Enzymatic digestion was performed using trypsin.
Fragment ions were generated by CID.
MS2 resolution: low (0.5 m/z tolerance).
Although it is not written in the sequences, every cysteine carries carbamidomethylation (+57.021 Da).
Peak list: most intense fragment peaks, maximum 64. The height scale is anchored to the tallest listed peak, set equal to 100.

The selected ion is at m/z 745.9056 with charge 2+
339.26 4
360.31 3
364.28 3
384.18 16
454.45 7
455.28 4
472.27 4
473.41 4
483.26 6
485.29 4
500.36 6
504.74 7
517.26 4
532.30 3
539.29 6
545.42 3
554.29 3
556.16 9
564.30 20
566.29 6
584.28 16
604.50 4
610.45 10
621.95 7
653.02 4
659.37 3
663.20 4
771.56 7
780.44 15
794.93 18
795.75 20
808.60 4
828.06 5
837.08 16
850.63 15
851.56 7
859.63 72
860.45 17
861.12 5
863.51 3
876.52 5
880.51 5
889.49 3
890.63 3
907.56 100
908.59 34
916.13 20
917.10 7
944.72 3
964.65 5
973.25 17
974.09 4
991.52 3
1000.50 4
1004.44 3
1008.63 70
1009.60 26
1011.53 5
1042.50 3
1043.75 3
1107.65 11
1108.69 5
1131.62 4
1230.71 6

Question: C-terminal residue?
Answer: Lysine, written K.

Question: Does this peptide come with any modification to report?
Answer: None to report.

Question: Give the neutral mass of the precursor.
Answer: 1489.797 Da [(m/z − 1.00728) × 2].

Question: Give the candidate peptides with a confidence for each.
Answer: GYYVTPSIHLVNK - 99%

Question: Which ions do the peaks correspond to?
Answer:
360.31,y3
384.18,b3
473.41,y4
483.26,b4
556.16,a5
566.29,b5-H2O
584.28,b5
610.45,y5
863.51,b8-H2O
889.49,y8-H2O
907.56,y8
908.59,y8 iso1
991.52,y9-NH3
1000.50,b9-H2O
1008.63,y9
1009.60,y9 iso1
1107.65,y10
1108.69,y10 iso1
1131.62,b10
1230.71,b11